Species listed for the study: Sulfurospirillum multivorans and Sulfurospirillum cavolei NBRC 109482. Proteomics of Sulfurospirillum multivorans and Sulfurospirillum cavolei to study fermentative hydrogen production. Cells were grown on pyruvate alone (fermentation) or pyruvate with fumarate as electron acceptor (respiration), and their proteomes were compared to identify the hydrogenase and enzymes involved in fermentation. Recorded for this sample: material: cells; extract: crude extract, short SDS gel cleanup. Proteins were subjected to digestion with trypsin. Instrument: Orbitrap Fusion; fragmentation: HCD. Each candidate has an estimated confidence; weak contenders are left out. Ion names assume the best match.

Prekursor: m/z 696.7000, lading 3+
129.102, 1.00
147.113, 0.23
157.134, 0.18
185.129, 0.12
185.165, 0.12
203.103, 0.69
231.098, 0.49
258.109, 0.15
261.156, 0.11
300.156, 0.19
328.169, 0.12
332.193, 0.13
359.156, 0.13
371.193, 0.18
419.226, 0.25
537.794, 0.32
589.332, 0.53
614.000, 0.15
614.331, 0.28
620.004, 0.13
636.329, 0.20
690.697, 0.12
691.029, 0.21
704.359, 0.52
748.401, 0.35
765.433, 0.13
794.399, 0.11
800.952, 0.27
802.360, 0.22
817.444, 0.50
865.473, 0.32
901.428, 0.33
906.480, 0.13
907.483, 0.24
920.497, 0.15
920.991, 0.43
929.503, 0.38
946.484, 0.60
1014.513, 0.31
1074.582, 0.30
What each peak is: y1 (147.113); y3 (332.193); y4 (419.226); y6 (589.332); y7 (704.359); y8 (817.444); y9 (946.484); y10 (1074.582); y10++ (537.794); y14++ (765.433); y15++ (800.952); y16++ (865.473); y17++ (929.503); y17+++ (620.004); b2 (231.098); b3 (359.156); b7 (802.360); b8 (901.428); b9 (1014.513); b11++ (636.329); y1-H2O (129.102); y17-H2O++ (920.497); y17-NH3++ (920.991); a2 (203.103); precursor-H2O+++ (690.697); precursor-NH3+++ (691.029); int. EQ (258.109)
Call: TEQEAKDVIKELDGLSGQK
Confidence: 0.99
Other candidates: none close
Mods: none
Formula: C88H150N24O34
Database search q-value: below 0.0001
Taxon: Sulfurospirillum multivorans
Order taken from the database: T1-E2, K6-D7, G14-L15, G17-Q18